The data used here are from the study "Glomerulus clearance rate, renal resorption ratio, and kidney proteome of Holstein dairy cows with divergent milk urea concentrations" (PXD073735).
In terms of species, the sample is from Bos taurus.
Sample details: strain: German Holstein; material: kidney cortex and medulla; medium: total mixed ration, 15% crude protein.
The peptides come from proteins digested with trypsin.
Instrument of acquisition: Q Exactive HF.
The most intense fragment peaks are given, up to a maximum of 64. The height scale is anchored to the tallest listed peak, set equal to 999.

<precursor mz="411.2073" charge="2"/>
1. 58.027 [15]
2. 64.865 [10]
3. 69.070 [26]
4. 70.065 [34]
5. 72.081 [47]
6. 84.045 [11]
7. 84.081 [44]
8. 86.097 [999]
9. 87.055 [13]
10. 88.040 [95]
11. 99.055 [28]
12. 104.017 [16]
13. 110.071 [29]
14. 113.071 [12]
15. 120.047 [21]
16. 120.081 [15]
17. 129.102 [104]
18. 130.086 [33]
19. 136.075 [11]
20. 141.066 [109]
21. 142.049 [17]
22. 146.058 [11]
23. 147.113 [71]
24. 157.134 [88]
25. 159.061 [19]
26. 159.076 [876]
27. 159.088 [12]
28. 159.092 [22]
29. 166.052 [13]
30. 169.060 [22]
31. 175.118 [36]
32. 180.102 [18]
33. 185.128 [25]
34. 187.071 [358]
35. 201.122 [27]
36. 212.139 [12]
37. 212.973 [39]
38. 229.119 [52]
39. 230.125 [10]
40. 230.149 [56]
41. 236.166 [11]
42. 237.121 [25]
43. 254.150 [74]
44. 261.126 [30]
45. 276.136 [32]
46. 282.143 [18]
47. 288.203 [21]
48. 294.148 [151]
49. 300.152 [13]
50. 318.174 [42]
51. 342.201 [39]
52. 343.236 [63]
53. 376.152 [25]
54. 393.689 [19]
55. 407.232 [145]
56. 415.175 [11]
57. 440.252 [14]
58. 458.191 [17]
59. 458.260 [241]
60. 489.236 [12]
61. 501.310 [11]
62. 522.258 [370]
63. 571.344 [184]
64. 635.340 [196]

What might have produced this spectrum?
- DAIDLM[Oxidation]K [0.99]

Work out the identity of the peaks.
Imm-L/I at 86.097, a2 at 159.076, y4 at 522.258, b2 at 187.071, y4-CH4SO at 458.260, y5 at 635.340, y5-CH4SO at 571.344, y2 at 294.148, y3 at 407.232, y1-H2O at 129.102, a1 at 88.040, int. AI-CO at 157.134, y1 at 147.113, y3-CH4SO at 343.236, y2-CH4SO at 230.149, int. ID at 229.119, Imm-K-NH3 at 84.081, y5 2+ at 318.174, int. IDL at 342.201, y1-NH3 at 130.086, y2-H2O at 276.136, int. LM[Oxidation] at 261.126, int. ID-CO at 201.122, int. AI at 185.128, int. DLM[Oxidation] at 376.152, b2-H2O at 169.060, b3-H2O at 282.143, b3 at 300.152, int. IDLM[Oxidation] at 489.236

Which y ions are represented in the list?
y1, y2, y3, y4 and y5.

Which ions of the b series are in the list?
b2 and b3.

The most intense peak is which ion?
The peak at m/z 86.097 is assigned to Imm-L/I, which represents the immonium ion of leucine or isoleucine.

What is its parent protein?
Biphenyl hydrolase like (BPHL, F1MFG7), residues 132 to 138.